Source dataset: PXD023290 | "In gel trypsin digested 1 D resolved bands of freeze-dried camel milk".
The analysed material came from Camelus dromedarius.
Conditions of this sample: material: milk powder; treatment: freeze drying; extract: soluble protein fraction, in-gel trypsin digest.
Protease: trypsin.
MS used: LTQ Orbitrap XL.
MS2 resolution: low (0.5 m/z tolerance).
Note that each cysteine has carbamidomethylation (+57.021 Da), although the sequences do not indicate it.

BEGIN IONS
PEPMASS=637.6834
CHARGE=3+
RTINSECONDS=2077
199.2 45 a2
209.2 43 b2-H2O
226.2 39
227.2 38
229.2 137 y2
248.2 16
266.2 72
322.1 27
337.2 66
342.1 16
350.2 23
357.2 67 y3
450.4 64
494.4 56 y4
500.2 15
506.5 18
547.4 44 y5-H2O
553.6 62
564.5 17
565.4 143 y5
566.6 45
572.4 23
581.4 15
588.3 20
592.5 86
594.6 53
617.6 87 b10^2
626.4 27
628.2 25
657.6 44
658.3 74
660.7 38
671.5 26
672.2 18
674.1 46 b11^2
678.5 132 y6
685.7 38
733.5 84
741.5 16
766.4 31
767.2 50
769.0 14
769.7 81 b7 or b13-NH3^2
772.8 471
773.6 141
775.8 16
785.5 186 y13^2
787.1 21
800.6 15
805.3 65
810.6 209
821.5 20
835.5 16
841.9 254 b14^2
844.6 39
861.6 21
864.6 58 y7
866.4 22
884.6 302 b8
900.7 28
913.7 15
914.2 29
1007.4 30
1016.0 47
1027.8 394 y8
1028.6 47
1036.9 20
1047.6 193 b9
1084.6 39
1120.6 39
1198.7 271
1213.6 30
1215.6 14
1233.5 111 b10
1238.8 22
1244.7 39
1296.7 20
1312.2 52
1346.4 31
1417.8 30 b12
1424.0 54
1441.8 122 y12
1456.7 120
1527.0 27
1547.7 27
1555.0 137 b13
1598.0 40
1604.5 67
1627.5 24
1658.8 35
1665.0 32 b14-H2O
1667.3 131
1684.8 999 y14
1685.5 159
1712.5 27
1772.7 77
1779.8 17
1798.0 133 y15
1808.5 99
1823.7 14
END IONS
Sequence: ILDKEGIDYWLAHKPL (confidence 99%)
PTMs: none; Formula: C91H139N21O24; Theoretical neutral mass: 1910.0302 Da; Matched intensity: 49%; Cleavages seen: 11 of 15; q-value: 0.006; Cleavage: one end was not made by the enzyme